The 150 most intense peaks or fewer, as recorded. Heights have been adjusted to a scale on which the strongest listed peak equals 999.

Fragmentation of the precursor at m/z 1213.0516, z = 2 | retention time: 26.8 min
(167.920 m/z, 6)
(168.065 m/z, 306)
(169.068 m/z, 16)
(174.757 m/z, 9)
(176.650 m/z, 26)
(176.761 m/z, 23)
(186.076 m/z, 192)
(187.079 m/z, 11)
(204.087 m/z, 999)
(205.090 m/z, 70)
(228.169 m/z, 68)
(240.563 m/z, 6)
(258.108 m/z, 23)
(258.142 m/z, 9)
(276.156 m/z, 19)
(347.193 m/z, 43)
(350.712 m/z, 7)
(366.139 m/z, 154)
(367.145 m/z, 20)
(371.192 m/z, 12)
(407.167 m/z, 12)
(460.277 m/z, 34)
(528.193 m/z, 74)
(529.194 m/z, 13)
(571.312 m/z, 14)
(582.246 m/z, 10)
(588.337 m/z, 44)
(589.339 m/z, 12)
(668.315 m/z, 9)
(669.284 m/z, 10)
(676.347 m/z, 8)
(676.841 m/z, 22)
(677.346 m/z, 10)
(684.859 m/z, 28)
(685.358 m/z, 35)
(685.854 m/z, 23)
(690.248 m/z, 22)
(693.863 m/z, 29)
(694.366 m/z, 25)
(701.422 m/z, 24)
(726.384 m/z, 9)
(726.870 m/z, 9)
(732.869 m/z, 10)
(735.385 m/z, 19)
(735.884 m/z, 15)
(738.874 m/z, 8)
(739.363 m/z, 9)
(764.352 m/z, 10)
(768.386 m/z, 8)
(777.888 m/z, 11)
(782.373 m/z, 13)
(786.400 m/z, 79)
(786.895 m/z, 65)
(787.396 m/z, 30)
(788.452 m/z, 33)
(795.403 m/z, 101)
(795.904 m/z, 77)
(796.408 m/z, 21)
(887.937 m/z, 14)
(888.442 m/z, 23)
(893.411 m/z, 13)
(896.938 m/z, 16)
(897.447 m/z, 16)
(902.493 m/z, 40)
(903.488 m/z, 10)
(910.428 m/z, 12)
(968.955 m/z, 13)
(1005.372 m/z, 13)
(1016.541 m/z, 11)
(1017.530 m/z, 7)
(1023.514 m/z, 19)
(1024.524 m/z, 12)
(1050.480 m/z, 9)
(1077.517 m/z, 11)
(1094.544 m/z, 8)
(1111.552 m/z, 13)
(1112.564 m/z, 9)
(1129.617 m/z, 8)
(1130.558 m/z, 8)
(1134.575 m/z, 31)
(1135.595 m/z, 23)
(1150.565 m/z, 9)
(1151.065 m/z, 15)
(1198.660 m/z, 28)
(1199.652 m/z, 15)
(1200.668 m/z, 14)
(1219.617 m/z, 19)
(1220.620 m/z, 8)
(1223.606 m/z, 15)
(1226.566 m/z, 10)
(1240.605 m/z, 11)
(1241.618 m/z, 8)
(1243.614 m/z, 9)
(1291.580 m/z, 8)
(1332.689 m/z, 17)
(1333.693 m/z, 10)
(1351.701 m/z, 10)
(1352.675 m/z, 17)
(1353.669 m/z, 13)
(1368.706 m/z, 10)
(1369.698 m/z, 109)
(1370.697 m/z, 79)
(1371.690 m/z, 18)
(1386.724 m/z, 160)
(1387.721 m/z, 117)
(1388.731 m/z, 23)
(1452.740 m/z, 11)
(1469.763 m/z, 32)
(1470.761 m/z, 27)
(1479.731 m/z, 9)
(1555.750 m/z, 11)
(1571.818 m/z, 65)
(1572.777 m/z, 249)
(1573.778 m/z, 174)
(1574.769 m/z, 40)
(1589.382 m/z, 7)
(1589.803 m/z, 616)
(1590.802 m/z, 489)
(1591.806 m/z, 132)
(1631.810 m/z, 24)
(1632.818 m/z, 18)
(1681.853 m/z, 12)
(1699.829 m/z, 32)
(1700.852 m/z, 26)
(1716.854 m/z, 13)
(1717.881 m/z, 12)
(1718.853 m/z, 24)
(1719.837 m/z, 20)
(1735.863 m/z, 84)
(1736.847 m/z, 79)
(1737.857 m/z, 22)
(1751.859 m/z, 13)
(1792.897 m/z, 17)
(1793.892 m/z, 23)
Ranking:
1. QELN[Glycan:HexNAc2Hex3Fuc1]NSLQLAEK	highly likely, 90%
Mods: an N-glycan of composition HexNAc2Hex3Fuc1 on N4
From protein: Clusterin (CLU, Q29482)
Order not shown by the fragments: Q1-E2, E11-K12
Fragment annotation:
168.065: HexNAc-2H2O
169.068: HexNAc-2H2O isotope
186.076: HexNAc-H2O
187.079: HexNAc-H2O isotope
204.087: HexNAc
205.090: HexNAc isotope
258.108: b2
276.156: y2
347.193: y3
366.139: HexHexNAc
367.145: HexHexNAc isotope
371.192: b3
460.277: y4
528.193: Hex2HexNAc
529.194: Hex2HexNAc isotope
571.312: y5-NH3
582.246: b5-NH3
588.337: y5
589.339: y5 isotope
693.863: Y0++
694.366: Y0++ isotope
701.422: y6
782.373: b7-NH3
788.452: y7
795.403: Y1++
795.904: Y1++ isotope
796.408: Y1++ 2nd isotope
896.938: Y2++
897.447: Y2++ isotope
902.493: y8
903.488: y8 isotope
910.428: b8-NH3
1016.541: y9
1023.514: b9-NH3
1024.524: b9-NH3 isotope
1386.724: Y0
1387.721: Y0 isotope
1388.731: Y0 2nd isotope
1589.803: Y1
1590.802: Y1 isotope
1591.806: Y1 2nd isotope
1735.863: Y1+Fuc
1792.897: Y2
1793.892: Y2 isotope

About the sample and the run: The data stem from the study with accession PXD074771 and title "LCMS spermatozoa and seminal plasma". The sample was prepared from Equus caballus. Conditions of this sample: material: spermatozoa (semen pellet). Peptides were generated by digestion with trypsin. Tandem mass spectra were obtained on Q Exactive HF by means of HCD fragmentation.